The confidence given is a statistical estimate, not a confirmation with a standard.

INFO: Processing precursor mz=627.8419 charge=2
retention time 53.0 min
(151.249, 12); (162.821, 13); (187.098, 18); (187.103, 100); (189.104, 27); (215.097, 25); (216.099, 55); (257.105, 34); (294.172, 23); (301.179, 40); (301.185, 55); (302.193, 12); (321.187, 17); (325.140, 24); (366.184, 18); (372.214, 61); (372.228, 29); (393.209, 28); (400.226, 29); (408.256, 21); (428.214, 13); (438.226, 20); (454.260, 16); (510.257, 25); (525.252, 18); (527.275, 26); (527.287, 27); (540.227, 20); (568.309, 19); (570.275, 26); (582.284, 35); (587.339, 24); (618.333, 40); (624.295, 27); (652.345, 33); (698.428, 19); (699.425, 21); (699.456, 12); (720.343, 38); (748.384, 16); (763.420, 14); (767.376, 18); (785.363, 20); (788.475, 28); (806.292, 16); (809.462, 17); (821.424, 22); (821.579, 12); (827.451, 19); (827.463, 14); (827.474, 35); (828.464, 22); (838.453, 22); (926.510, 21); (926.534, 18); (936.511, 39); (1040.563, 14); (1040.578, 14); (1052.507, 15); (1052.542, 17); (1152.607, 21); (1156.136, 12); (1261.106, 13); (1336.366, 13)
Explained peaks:
y3	301.19
y4	372.23
y7	698.43
y8	827.46
y9	926.53
y10	1040.58
b4	428.21
y5-NH3	454.26
y6-NH3	568.31
y8-H2O	809.46
b5-NH3	540.23
Suggested sequence: DVNVEINVAPGK 0.90
Modified residues: none; Molecular formula: C54H91N15O19; Calculated mass: 1253.6616 Da; Precursor error: +6.1 ppm; Share of listed intensity explained: 15%; Bonds covered: 6 of 11; Order not shown by the fragments: D1-V2, I6-V8, P10-K12

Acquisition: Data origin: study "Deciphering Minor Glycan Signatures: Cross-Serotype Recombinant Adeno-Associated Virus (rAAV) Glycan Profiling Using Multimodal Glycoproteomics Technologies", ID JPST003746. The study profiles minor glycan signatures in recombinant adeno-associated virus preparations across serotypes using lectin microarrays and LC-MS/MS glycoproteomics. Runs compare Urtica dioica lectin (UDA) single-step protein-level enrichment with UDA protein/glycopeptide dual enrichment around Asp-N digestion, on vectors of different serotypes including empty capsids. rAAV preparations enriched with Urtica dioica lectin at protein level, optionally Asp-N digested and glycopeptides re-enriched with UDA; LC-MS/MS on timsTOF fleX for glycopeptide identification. Sample details: organism: adeno-associated virus (recombinant vector); material: purified recombinant AAV vector preparation. Enzyme used for proteolysis: Asp-N. Instrument: timsTOF fleX MALDI-2.